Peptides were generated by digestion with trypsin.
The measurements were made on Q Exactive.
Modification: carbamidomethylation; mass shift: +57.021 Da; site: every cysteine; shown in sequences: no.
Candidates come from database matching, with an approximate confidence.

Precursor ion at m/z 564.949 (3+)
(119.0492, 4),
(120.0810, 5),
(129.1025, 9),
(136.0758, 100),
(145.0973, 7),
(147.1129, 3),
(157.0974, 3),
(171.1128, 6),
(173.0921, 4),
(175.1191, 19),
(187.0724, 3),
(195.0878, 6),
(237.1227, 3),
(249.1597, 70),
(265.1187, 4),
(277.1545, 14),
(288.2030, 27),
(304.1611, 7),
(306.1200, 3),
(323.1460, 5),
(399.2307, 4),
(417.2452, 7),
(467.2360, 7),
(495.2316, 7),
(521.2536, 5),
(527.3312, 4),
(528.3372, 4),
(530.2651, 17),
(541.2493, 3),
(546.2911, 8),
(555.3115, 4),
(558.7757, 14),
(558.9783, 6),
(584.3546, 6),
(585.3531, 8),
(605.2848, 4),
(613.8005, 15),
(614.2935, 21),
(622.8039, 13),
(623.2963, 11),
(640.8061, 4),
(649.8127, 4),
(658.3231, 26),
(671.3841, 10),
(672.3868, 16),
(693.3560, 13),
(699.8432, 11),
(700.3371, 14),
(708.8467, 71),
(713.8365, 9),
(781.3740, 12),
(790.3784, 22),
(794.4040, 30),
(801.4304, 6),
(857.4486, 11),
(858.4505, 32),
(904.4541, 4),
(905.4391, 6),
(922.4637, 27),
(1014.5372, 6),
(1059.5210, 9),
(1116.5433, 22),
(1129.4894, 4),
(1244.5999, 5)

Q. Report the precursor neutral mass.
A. The expression (m/z − 1.00728) × 3 evaluates to 1691.825 Da.

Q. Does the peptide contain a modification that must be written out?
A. No reportable modification.

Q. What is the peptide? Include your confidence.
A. LYTAQGHQTFEEIR
Estimated confidence: 0.99

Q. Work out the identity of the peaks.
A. 136.0758 = imm(Y), 708.8467 = y12²⁺, 249.1597 = a2, 794.4040 = y6, 922.4637 = y7, 288.2030 = y2, 658.3231 = y11²⁺, 1116.5433 = y9, 790.3784 = y13²⁺, 614.2935 = y10-NH3²⁺, 175.1191 = y1, 530.2651 = y8²⁺, 613.8005 = y10-H2O²⁺, 277.1545 = b2, 558.7757 = y9²⁺, 700.3371 = y12-NH3²⁺, 693.3560 = y5, 622.8039 = y10²⁺, 781.3740 = y13-H2O²⁺, 699.8432 = y12-H2O²⁺, 1059.5210 = y8, 546.2911 = y4, 417.2452 = y3, 145.0973 = internal-TA-CO, 905.4391 = y7-NH3, 195.0878 = internal-GH, 521.2536 = y8-H2O²⁺, 1244.5999 = y10, 120.0810 = imm(F), 323.1460 = internal-QGH, 399.2307 = y3-H2O, 173.0921 = internal-TA, 904.4541 = y7-H2O, 265.1187 = internal-YT, 649.8127 = y11-NH3²⁺, 237.1227 = internal-YT-CO
Probably mixed in: LGVGESGPALAR (2+, m/z 563.81): 171.1128 = b2, 527.3312 = y5, 584.3546 = y6, 671.3841 = y7, 857.4486 = y9